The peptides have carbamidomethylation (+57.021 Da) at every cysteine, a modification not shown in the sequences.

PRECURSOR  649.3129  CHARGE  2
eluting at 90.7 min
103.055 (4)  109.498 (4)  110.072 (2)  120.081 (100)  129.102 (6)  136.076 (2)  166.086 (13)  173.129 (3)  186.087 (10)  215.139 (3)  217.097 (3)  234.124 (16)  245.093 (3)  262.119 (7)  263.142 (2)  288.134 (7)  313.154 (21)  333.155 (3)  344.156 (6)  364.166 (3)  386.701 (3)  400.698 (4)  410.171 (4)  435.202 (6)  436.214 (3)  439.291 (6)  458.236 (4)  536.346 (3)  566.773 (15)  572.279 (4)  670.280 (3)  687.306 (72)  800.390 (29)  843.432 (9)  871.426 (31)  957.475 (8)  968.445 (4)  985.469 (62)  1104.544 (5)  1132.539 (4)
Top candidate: RATENDIANFF
Certainty: almost certain, 99%
Modified residues: none | Calculated mass: 1296.6099 Da | Bonds covered: 7 of 10 | Protein: Heterogeneous nuclear ribonucleoprotein H3 (HNRNPH3, P31942) | Species: Homo sapiens
Peak annotations: [(120.081, "F immonium"), (166.086, "y1"), (186.087, "internal AN"), (234.124, "internal NF-CO"), (262.119, "internal NF"), (313.154, "y2"), (333.155, "internal ANF"), (344.156, "b6²⁺"), (400.698, "b7²⁺"), (410.171, "y3-NH3"), (436.214, "b8²⁺"), (458.236, "b4"), (566.773, "b10²⁺"), (572.279, "b5"), (670.280, "b6-NH3"), (687.306, "b6"), (800.390, "b7"), (843.432, "a8"), (871.426, "b8"), (957.475, "a9"), (968.445, "b9-NH3"), (985.469, "b9"), (1104.544, "a10"), (1132.539, "b10")]

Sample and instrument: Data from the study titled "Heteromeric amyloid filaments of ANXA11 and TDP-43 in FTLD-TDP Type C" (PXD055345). The sample derives from Homo sapiens. Sample details: material: prefrontal cortex, sarkosyl-insoluble filament extract; clinical group: FTLD-TDP type C; extract: sarkosyl-insoluble, chymotrypsin digest; fraction: 3. The peptides result from digestion with chymotrypsin. MS instrument: Q Exactive Plus | fragmentation: HCD.